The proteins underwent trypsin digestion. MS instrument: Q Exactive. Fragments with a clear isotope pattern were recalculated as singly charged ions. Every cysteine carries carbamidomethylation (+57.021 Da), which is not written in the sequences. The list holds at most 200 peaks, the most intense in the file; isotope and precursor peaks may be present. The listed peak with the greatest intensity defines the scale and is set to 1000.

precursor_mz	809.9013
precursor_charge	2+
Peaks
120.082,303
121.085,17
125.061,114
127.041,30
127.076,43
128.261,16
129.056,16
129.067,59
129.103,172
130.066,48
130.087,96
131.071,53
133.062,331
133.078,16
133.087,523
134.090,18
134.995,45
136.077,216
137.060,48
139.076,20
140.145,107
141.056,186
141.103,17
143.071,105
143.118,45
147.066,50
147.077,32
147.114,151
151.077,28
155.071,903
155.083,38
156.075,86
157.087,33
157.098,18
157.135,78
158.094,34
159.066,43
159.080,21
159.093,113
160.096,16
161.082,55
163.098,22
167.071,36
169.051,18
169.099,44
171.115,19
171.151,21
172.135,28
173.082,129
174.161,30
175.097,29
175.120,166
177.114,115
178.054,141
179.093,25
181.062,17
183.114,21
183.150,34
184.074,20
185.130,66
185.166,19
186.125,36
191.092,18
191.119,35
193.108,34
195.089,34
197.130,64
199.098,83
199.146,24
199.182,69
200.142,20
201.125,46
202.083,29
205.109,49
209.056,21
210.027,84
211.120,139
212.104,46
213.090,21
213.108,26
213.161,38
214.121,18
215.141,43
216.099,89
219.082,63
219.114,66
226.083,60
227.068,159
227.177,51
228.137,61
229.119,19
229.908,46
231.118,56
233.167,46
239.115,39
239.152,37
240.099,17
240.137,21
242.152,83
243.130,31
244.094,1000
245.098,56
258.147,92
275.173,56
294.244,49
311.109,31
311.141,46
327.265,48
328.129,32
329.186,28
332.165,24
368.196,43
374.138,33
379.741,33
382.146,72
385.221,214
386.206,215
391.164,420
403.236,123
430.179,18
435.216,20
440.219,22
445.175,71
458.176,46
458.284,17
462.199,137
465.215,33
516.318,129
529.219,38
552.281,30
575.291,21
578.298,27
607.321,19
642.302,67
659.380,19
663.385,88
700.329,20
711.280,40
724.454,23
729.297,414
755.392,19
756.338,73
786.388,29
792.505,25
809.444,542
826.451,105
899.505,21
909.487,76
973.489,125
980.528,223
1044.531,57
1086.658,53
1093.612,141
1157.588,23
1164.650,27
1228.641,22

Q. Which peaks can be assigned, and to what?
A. [(147.114, "y1"), (275.173, "y2"), (403.236, "y3"), (516.318, "y4"), (663.385, "y5"), (826.451, "y6"), (973.489, "y7"), (1044.531, "y8"), (1228.641, "y10"), (244.094, "b2"), (391.164, "b3"), (462.199, "b4"), (575.291, "b5"), (129.103, "y1-H2O"), (130.087, "y1-NH3"), (258.147, "y2-NH3"), (385.221, "y3-H2O"), (386.206, "y3-NH3"), (909.487, "y7-CH4SO"), (980.528, "y8-CH4SO"), (1093.612, "y9-CH4SO"), (1164.650, "y10-CH4SO"), (226.083, "b2-H2O"), (227.068, "b2-NH3"), (374.138, "b3-NH3"), (445.175, "b4-NH3"), (216.099, "a2"), (332.165, "internal-LAM(+15.99)"), (382.146, "internal-AM(+15.99)Y"), (458.176, "internal-M(+15.99)YF"), (529.219, "internal-AM(+15.99)YF"), (120.082, "imm. F"), (136.077, "imm. Y"), (121.085, "imm. F isotope"), (245.098, "b2 isotope")]

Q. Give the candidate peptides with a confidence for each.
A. DQFALAM(+15.99)YFIQQK (prob. 99%)

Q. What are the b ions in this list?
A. b2, b3, b4 and b5.

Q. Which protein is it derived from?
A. Epidermal growth factor receptor substrate 15-like 1 (EPS15L1, Q9UBC2), residues 331 to 343.